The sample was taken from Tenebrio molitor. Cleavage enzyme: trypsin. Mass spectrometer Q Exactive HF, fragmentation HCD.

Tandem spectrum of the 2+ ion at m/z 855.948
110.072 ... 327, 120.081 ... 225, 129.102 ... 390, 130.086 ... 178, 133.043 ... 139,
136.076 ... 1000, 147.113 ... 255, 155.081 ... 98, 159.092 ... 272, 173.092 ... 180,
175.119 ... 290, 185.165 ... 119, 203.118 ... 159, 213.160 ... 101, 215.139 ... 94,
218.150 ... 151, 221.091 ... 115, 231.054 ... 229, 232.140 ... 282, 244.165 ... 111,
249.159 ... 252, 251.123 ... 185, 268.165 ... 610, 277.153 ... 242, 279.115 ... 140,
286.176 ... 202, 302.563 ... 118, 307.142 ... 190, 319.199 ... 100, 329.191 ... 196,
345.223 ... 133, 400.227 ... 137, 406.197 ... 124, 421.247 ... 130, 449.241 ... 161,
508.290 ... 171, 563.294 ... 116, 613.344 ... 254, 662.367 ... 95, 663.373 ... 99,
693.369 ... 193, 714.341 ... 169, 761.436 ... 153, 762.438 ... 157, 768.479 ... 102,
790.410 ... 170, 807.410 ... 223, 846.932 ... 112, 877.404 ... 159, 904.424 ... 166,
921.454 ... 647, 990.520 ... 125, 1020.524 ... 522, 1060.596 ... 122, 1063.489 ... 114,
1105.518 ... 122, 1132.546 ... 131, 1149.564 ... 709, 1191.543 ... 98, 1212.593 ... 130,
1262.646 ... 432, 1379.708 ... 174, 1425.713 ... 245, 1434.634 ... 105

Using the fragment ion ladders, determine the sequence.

Precursor m/z = 855.948, charge = 2+, neutral mass = 1709.881 Da.

y ions read from the C-terminal end; the starting point is water plus a proton (19.018):
y1 175.119: +156.101 = R
y2 232.140: +57.021 = G
y3 345.223: +113.083 = L/I
y4 508.290: +163.067 = Y
y6 693.369: +185.079 = a gap that fits A + N, or G + Q (order open)
y7 807.410: +114.041 = N
y8 921.454: +114.044 = N
y9 1020.524: +99.070 = V
y10 1149.564: +129.040 = E
y11 1262.646: +113.082 = L/I
y12 1425.713: +163.067 = Y
Last y ion to whole peptide (MH+): 285.18 = a stretch that the mass alone does not identify

b ions in order from the N-terminus, measured from a proton (1.007):
b2 173.092: +172.085 = a gap that fits A + T (order open)
b3 286.176: +113.084 = L/I
b4 449.241: +163.065 = Y

Result: {172.085}LYLEVNN{185.079}YLGR, incomplete where a mass is shown. L = Leu or Ile.

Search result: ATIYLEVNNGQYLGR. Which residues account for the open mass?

The gap of 172.085 is AT, calculated 172.085.
The gap of 185.079 is GQ, calculated 185.080.
Total: 1709.874 Da calculated, 1709.881 Da from the precursor.

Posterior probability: 0.99
Matched peaks:
- Y immonium, 136.076
- b2-H2O, 155.081
- b2, 173.092
- y1, 175.119
- int(TI), 215.139
- y2, 232.140
- int(IY-CO), 249.159
- b3-H2O, 268.165
- int(IY), 277.153
- b3, 286.176
- y3, 345.223
- int(YLE), 406.197
- a4, 421.247
- b4, 449.241
- y4, 508.290
- y6, 693.369
- y7, 807.410
- precursor-H2O++, 846.932
- y8-NH3, 904.424
- y8, 921.454
- y9, 1020.524
- y10-NH3, 1132.546
- y10, 1149.564
- y11, 1262.646
- y12, 1425.713